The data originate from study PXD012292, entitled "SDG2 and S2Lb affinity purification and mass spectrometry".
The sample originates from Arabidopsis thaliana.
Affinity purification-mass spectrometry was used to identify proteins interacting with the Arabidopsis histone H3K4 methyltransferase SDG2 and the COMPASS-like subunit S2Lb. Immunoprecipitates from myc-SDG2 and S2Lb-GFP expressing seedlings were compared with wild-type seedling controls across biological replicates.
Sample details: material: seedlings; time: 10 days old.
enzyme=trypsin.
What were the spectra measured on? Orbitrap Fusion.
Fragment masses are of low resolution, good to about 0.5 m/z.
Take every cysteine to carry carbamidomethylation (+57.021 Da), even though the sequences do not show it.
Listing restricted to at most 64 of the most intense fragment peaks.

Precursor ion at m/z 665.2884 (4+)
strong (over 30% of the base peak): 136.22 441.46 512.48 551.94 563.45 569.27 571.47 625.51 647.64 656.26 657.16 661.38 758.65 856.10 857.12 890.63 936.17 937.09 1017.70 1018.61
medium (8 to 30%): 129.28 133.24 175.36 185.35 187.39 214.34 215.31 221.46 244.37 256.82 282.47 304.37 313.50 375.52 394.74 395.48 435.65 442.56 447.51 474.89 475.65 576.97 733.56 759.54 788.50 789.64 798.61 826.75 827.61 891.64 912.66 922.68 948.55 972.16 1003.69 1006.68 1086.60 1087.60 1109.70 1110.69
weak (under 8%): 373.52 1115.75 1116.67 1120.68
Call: HRGPDWSGLHCYEDCYLAHER
Probability correct: 0.99
PTMs: only the fixed ones; Formula: C114H160N36O35S2; Mass error: -1.6 ppm; Share of listed intensity explained: 48%; Bonds covered: 14 of 20; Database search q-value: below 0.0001; Neutral mass: 2657.124 Da; Order not shown by the fragments: H1-D5, S7-G8, Y12-E13
Fragment annotation:
immonium Y 136.22
y1 175.36
y3++ 221.46
y4++ 256.82
b5++ 282.47
y2 304.37
y5++ 313.50
b6++ 375.52
b11+++ 435.65
y3 441.46
y3 M+1 442.56
b8++ 447.51
y7++ 474.89
y4 512.48
y12+++ 551.94
b5 563.45
y5 625.51
y11++ 758.65
y6 788.50
b13++ 798.61
b14++ 856.10
b15++ 936.17
y7 948.55
b9 1006.68
b16++ 1017.70
b18++ 1109.70
a10 1115.75